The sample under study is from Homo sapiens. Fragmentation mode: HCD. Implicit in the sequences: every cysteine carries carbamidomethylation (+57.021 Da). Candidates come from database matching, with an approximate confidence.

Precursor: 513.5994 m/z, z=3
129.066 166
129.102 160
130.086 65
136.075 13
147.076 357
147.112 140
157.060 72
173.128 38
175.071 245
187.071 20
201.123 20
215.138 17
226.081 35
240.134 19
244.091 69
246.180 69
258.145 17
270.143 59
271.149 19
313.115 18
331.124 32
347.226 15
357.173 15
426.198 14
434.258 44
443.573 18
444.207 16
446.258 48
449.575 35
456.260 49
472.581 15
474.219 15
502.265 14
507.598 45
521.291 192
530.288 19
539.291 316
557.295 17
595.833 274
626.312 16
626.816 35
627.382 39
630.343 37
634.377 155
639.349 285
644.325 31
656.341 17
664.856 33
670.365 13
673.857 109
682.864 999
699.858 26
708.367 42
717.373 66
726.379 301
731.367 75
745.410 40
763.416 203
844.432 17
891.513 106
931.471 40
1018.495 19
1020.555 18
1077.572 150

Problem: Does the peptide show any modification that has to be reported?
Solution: No.

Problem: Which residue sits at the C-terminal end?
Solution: K = lysine.

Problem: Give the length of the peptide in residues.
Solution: Peptide length = 15 residues.

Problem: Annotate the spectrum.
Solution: {"682.86": "y13++", "147.08": "a2+", "539.29": "y10++", "726.38": "y14++", "639.35": "y12++", "595.83": "y11++", "175.07": "b2+", "763.42": "y7+", "521.29": "y5+", "129.10": "y1-H2O+", "634.38": "y6+", "1077.57": "y10+", "147.11": "y1+", "673.86": "y13-H2O++", "891.51": "y8+", "157.06": "b2-H2O+", "244.09": "b3-H2O+", "246.18": "y2+", "717.37": "y14-H2O++", "130.09": "y1-NH3+", "446.26": "y8++", "507.60": "precursor-H2O+++", "434.26": "y4+", "745.41": "y7-H2O+", "173.13": "SL-CO internal", "630.34": "y12-H2O++", "331.12": "b4-H2O+", "201.12": "SL internal", "187.07": "GE internal", "530.29": "y10-H2O++", "1018.50": "b10+", "240.13": "EK-H2O internal", "1020.56": "y9+", "258.15": "EK internal", "444.21": "b5-H2O+", "347.23": "y3+", "502.27": "y9-NH3++"}

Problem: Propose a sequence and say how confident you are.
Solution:
- SSSSLGEKELSSTVK	high